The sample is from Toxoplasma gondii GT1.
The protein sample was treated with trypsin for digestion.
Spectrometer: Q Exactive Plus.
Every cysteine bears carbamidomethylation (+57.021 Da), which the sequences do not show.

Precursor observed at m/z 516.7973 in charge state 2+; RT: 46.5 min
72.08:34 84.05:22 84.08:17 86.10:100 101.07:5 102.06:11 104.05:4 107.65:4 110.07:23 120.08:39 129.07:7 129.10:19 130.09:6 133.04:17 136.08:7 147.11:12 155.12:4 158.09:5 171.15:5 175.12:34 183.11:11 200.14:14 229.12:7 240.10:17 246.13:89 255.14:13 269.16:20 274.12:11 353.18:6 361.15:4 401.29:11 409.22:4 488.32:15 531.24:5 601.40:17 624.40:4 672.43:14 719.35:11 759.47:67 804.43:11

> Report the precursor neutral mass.
The value is 1031.580 Da, the product of (m/z − 1.00728) and 2.

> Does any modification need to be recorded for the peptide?
Negative.

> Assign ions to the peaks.
- y1+ +R, 175.12
- y3+ +LL, 401.29
- y4+ +S, 488.32
- y5+ +L, 601.40
- y6+ +A, 672.43
- y7+ +S, 759.47
- b2+ +CL, 274.12
- b3+ +S, 361.15
- y1-NH3+, 158.09
- a1+, 133.04
- a2+, 246.13
- imm(L/I), 86.10

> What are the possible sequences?
CLSALSLLR
Confidence: 0.99

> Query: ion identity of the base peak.
m/z 86.10 represents imm(L/I), namely the immonium ion of leucine or isoleucine.

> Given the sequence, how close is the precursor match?
m/z calculated: 516.7972. Resulting error: +0.3 ppm.

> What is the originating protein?
RAP domain-containing protein (TGGT1_214750, S7UQF2), residues 742 to 750.

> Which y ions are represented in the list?
y1, y3, y4, y5, y6 and y7.